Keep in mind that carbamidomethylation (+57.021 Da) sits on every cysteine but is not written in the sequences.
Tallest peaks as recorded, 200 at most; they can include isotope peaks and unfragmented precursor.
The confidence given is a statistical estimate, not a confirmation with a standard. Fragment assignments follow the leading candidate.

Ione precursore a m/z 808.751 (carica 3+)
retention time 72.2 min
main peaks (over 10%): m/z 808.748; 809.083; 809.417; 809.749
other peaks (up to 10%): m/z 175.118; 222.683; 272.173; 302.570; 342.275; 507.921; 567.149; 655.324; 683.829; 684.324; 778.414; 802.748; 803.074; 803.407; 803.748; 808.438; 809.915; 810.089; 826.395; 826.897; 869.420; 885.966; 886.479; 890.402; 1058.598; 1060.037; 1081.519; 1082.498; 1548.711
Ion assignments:
mz,ion
175.118,y1
655.324,y5
869.420,y7
683.829,y11++
826.395,y13++
1058.598,b9
778.414,b13++
1060.037,b18++
802.748,prec-H2O+++
803.074,prec-NH3+++
808.748,prec+++
803.407,prec-NH3+++ M+1
803.748,prec-NH3+++ M+2
809.083,prec+++ M+1
809.417,prec+++ M+2
809.749,prec+++ M+3
826.897,y13++ M+1
Ranking:
1. FVAIKVDREERPDVDSVYMR 90%
Modifications: none | Molecular formula: C106H170N30O33S | Theoretical neutral mass: 2423.2267 Da | Explained intensity: 87% | Bonds covered: 6 of 19 | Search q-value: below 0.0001 | Organism: Bacillus atrophaeus

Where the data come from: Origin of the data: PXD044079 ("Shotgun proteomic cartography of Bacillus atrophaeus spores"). organism=Bacillus atrophaeus ATCC 9372. The sample: strain: ATCC 9372; material: spores; extract: SDS-PAGE single band, trypsin digest. Enzyme: trypsin. Data were collected on Q Exactive HF.